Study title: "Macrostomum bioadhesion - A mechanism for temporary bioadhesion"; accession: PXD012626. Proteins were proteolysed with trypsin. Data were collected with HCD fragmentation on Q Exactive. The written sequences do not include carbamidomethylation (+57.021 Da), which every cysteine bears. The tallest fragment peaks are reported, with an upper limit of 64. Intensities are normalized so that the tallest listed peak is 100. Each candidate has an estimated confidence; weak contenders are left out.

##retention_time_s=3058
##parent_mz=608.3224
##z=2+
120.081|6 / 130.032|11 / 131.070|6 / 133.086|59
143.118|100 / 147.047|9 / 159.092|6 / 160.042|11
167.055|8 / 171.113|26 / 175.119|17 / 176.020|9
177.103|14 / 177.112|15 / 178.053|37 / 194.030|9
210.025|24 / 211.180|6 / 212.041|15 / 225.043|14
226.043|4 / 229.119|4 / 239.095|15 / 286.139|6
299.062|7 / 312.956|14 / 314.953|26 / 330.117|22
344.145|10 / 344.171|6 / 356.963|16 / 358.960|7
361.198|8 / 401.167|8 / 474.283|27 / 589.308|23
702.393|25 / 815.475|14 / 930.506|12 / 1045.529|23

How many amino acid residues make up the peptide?
The peptide has 10 residues.

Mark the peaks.
175.119 [y1 +R], 361.198 [y2 +W], 474.283 [y3 +L], 589.308 [y4 +D], 702.393 [y5 +L], 815.475 [y6 +L], 930.506 [y7 +D], 1045.529 [y8 +D], 171.113 [b2 +GI], 286.139 [b3 +D], 401.167 [b4 +D], 344.171 [y2-NH3], 143.118 [a2], 229.119 [internal-ID], 344.145 [internal-IDD], 159.092 [immonium W]

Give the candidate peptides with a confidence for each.
GIDDLLDLWR (confidence 0.99)